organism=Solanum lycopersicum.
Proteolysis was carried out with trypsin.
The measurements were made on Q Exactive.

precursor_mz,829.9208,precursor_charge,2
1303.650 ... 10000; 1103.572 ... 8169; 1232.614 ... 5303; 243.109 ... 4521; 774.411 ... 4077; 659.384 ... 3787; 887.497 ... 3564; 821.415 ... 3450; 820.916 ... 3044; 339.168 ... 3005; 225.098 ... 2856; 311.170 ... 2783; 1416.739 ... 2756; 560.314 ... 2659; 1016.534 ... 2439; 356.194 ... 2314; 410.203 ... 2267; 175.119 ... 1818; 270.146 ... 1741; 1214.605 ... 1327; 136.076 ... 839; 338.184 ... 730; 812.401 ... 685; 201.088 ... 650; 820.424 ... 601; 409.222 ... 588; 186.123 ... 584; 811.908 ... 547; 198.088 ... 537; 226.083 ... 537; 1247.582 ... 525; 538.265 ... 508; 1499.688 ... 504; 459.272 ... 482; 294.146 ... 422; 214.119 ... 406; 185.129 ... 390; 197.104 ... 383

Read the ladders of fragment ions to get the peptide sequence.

Neutral mass 1657.827 Da (precursor m/z 829.9208, 2+).

Reading the y ions from the C-terminus, with water plus a proton (19.018) as the start:
y1 175.119: +156.101 = R
y ion 459.272: +284.153 = possibly Q + R (order not shown)
y ion 560.314: +101.042 = T
y ion 659.384: +99.070 = V
y ion 774.411: +115.027 = D
y ion 887.497: +113.086 = L/I
y ion 1016.534: +129.037 = E
y ion 1103.572: +87.038 = S
y ion 1232.614: +129.042 = E
y ion 1303.650: +71.036 = A
y ion 1416.739: +113.089 = L/I
The last y ion falls 242.10 short of MH+, which corresponds to possibly N + Q (order not shown)

We read the b series from the N-terminus, starting from a proton (1.007):
b2 243.109: +242.102 = possibly N + Q (order not shown)
b3 356.194: +113.085 = L/I

That gives {242.102}LAESELDVT{284.153}R; these steps do not settle the rest. I and L are not distinguished.

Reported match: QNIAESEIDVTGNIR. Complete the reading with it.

242.102: QN, 242.102 by calculation
284.153: GNI, 284.148 by calculation
Peptide mass: 1657.827 Da (calculated).

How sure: very strong
Marked peaks: 175.12: y1 | 185.13: IA internal | 201.09: AE internal | 225.10: b2-H2O | 226.08: b2-NH3 | 243.11: b2 | 338.18: b3-H2O | 339.17: b3-NH3 | 356.19: b3 | 409.22: b4-H2O | 410.20: b4-NH3 | 459.27: y4 | 538.27: b5-H2O | 560.31: y5 | 659.38: y6 | 774.41: y7 | 820.92: prec-H2O++ | 821.42: prec-NH3++ | 887.50: y8 | 1016.53: y9 | 1103.57: y10 | 1214.61: y11-H2O | 1232.61: y11 | 1303.65: y12 | 1416.74: y13